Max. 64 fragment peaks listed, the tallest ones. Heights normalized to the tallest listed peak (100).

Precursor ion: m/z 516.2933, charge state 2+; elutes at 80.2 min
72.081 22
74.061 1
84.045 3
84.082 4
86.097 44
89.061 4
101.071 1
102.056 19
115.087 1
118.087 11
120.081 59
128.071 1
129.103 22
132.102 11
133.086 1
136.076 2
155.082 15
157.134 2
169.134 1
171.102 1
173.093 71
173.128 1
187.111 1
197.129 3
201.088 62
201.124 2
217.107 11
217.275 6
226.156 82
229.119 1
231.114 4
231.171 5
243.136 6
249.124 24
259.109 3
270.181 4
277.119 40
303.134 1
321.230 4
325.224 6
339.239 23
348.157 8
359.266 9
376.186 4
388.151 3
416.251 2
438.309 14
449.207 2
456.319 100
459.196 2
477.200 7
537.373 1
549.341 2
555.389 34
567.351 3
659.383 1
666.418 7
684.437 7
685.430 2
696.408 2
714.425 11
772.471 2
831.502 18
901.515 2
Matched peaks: y4 at 456.319, PK internal at 226.156, a2 at 173.093, b2 at 201.088, immonium F at 120.081, immonium L/I at 86.097, EF internal at 277.119, y5 at 555.389, EF-CO internal at 249.124, PKL internal at 339.239, immonium V at 72.081, immonium E at 102.056, y7 at 831.502, y4-H2O at 438.309, y1 at 118.087, y3 at 359.266, b3 at 348.157, b4 at 477.200, y6 at 684.437, y6-H2O at 666.418, VPK internal at 325.224, y2 at 231.171, FEV internal at 376.186, immonium K-NH3 at 84.082, VP internal at 197.129, immonium E-H2O at 84.045, EF-H2O internal at 259.109, EV-CO internal at 201.124, a4 at 449.207, y7^2 at 416.251, VP-CO internal at 169.134, EV internal at 229.119
Candidates, best first: {"AEFEVPKLV": "99%"}
Monoisotopic mass: 1030.5699 Da; Bonds covered: 7 of 8; Source protein: F-box/WD repeat-containing protein 8 (FBXW8, Q8N3Y1); Position in protein: 337-345; Organism: Homo sapiens; Observed mass: 1030.572 Da; Residues whose order the peaks leave open: A1-E2

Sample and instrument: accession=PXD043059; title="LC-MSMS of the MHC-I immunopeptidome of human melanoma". The sample was sourced from Homo sapiens. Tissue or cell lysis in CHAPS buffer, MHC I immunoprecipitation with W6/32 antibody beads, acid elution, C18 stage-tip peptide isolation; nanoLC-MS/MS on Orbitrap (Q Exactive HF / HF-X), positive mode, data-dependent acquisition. A protease was not used on the sample before the peptides were measured.